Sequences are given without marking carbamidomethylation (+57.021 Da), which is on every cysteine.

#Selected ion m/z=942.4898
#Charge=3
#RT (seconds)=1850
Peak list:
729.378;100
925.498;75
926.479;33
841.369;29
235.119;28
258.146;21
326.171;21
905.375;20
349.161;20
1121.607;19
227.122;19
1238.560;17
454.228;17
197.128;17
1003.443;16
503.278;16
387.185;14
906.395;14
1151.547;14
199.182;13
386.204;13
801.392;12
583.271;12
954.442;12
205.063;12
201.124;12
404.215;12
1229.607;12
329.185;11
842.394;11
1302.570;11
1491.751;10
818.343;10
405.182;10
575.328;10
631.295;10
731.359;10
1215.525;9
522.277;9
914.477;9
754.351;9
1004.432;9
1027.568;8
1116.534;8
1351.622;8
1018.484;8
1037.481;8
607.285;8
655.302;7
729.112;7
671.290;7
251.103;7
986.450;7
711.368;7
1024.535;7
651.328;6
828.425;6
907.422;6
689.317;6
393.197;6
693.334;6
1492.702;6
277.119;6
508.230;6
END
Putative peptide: LIPHNPNAGLSDLM[Oxidation]TNPVPVPEVQEK [0.90]
Chemical formula: C124H201N33O40S
Precursor mass error: +1.6 ppm
Bond coverage: 9 of 25
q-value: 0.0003
Protein: Ryanodine receptor 2 (Ryr2, E9Q401)
Protein positions: 4392-4417
Order not shown by the fragments: L1-N5, P6-G9, S11-D12, L13-N16, P17-V18, P19-V20, P21-E22, Q24-K26
Assignments: 404.215 y3, 503.278 y4, 729.378 y6, 925.498 y8, 1121.607 y10, 575.328 b5, 914.477 b9, 1027.568 b10, 1229.607 b12, 258.146 y2-H2O, 386.204 y3-H2O, 387.185 y3-NH3, 711.368 y6-H2O, 199.182 a2, 326.171 internal VPE, 349.161 internal PHN, 454.228 internal PEVQ, 583.271 internal PEVQE, 631.295 internal PHNPNA

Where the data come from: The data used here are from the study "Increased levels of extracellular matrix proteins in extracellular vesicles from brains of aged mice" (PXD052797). In terms of species, the sample is from Mus musculus. The study asks how aging changes the amount and protein cargo of extracellular vesicles in the mouse brain. EV fractions were isolated from hemibrains of 4-, 12- and 22-month-old mice (6 per age, both sexes) and profiled by label-free proteomics. Recorded for this sample: strain: C57BL/6J; material: brain extracellular vesicles. Proteins were cut into peptides with trypsin. The experiment used Q Exactive HF as its mass spectrometer.